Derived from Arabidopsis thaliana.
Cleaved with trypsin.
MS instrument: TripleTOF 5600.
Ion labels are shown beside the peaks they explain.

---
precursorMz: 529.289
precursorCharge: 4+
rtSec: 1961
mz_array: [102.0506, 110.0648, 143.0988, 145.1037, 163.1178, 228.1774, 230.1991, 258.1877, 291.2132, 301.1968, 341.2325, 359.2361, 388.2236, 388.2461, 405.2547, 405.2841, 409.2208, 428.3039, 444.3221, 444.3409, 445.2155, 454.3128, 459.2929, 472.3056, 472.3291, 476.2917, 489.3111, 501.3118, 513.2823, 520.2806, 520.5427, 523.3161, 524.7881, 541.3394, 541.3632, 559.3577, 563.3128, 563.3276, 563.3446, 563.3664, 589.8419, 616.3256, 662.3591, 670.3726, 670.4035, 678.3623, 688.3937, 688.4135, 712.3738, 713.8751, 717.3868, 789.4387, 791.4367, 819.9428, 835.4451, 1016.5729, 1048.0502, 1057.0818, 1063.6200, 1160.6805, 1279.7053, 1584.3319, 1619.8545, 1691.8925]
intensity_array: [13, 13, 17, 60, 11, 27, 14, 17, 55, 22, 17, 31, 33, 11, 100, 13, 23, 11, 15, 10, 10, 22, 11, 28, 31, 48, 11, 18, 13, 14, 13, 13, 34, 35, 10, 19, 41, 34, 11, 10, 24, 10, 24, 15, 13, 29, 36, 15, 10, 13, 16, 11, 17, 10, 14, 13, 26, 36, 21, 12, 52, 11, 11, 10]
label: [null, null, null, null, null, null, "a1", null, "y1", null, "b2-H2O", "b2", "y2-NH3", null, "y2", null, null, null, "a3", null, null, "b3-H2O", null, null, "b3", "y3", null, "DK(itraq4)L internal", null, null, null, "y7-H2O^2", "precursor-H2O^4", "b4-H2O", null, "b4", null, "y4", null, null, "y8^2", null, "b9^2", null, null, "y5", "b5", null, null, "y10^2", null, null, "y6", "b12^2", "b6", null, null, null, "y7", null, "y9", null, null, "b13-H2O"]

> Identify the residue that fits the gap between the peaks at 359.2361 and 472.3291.
Measured gap 113.0930 versus residue mass 113.0841: a match to leucine or isoleucine (L/I).

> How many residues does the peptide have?
Residues: 15.

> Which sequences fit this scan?
(itraq4)-LTLSEM(ox)TDK(itraq4)LDSANK(itraq4) (99%)